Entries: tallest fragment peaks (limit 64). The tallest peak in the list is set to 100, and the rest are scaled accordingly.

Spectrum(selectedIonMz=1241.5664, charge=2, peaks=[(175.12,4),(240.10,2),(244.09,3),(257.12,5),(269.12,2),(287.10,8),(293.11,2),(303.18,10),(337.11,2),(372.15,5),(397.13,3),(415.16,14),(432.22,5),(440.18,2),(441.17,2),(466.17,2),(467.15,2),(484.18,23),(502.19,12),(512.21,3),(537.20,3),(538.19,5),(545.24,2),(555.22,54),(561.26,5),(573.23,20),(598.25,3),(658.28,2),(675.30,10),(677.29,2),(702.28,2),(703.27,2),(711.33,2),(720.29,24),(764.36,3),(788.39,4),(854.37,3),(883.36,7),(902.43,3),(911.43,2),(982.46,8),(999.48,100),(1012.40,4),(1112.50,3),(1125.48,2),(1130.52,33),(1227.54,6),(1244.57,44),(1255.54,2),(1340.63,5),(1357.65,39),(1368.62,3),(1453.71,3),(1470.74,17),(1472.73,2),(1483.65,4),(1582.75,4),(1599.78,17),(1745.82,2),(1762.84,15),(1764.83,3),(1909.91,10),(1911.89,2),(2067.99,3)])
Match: (+43.01)-DQQSAFYEILNMPNLNEEQR
Match confidence: fairly confident, 90%
Modified residues: carbamylation on the N-terminus
Cleavages seen: 18 of 19
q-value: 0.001
Protein: Immunoglobulin G-binding protein A (spa, P38507)
Species: Staphylococcus aureus
Measured neutral mass: 2481.118 Da
Order not shown by the fragments: D1-Q2
Interpreted peaks:
ion	m/z
y1	175.12
int. NE	244.09
int. QQ	257.12
b2	287.10
int. YE	293.11
y2	303.18
b3	415.16
y3	432.22
int. FYE	440.18
b4-H2O	484.18
b4	502.19
a5	545.24
b5-H2O	555.22
y4	561.26
b5	573.23
y5-NH3	658.28
y5	675.30
b6-H2O	702.28
b6-NH3	703.27
b6	720.29
y6	788.39
b7	883.36
y7	902.43
y8-NH3	982.46
y8	999.48
b8	1012.40
b9	1125.48
y9	1130.52
y10-NH3	1227.54
y10	1244.57
y11-NH3	1340.63
y11	1357.65
y12-NH3	1453.71
y12	1470.74
b12	1483.65
y13-NH3	1582.75
y13	1599.78
y14-NH3	1745.82
y14	1762.84
y15	1909.91
y17	2067.99

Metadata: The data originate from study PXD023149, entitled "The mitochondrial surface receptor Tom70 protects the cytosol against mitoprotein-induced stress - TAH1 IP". The sample was sourced from Saccharomyces cerevisiae. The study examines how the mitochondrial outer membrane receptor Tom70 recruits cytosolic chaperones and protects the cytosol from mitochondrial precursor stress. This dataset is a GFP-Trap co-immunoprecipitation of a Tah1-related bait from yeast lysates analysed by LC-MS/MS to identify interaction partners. Experimental condition: material: cell lysate; extract: GFP-Trap immunoprecipitate. Proteins were cut into peptides with trypsin. Measurements were performed with Q Exactive HF as the instrument. Note that fragments of known charge are reported as if singly charged.